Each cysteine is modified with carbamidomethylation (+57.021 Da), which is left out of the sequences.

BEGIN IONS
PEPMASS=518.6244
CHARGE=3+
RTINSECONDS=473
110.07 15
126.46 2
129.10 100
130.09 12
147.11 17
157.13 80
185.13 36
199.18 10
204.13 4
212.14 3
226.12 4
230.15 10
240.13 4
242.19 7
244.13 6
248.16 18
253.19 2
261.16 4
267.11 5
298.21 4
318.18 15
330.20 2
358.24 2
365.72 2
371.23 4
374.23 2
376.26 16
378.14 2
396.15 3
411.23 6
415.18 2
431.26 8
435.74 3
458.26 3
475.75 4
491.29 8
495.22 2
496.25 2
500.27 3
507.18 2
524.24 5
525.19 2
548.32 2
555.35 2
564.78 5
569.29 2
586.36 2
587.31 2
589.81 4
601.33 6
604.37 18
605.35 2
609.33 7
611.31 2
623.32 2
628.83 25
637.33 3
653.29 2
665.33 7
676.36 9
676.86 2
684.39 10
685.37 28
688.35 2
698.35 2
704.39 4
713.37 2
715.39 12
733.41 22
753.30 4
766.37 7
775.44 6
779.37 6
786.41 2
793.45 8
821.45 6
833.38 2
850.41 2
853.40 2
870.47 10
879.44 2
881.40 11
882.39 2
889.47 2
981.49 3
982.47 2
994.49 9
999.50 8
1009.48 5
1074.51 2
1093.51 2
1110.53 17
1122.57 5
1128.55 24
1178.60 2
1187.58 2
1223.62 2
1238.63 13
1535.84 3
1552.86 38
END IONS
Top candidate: ALIKEEHELDKTK, 99%
Modified residues: none
Calculated monoisotopic mass: 1552.8461 Da
Mass error: +3.4 ppm
Share of listed intensity explained: 71%
Cleavages seen: 11 of 12
From protein: Uncharacterized protein (SMACR_00634, A0A8S8ZTG5)
Protein positions: 178-190
Species: Sordaria macrospora
Observed mass: 1552.851 Da
Stretches of unproven order: A1-L2
Fragment matches:
- 147.11: y1+
- 248.16: y2+
- 376.26: y3+
- 491.29: y4+
- 604.37: y5+
- 733.41: y6+
- 870.47: y7+
- 435.74: y7++
- 999.50: y8+
- 1128.55: y9+
- 564.78: y9++
- 628.83: y10++
- 685.37: y11++
- 185.13: b2+
- 298.21: b3+
- 555.35: b5+
- 684.39: b6+
- 821.45: b7+
- 411.23: b7++
- 475.75: b8++
- 1178.60: b10+
- 589.81: b10++
- 129.10: y1-H2O+
- 130.09: y1-NH3+
- 230.15: y2-H2O+
- 358.24: y3-H2O+
- 586.36: y5-H2O+
- 981.49: y8-H2O+
- 1110.53: y9-H2O+
- 1238.63: y10-H2O+
- 676.36: y11-H2O++
- 676.86: y11-NH3++
- 157.13: a2+
- 793.45: a7+
- 242.19: IK internal
- 244.13: DK internal
- 267.11: EH internal
- 371.23: IKE internal
- 378.14: EEH-H2O internal
- 396.15: EEH internal
- 458.26: LDKT internal
- 495.22: HELD internal
- 500.27: IKEE internal
- 524.24: KEEH internal
- 525.19: EEHE internal
- 110.07: H immonium
Likely also present: KGFKGSVANM(ox)SLGGGK [z=3] - y2+ 204.13, y3+ 261.16, y4+ 318.18, y5+ 431.26, y7+ 665.33, b8+ 775.44, y8+ 779.37, y9+ 850.41

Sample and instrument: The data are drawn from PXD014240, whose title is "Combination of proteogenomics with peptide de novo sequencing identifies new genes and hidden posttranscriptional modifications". Biological source: Sordaria macrospora. The digest was prepared with trypsin.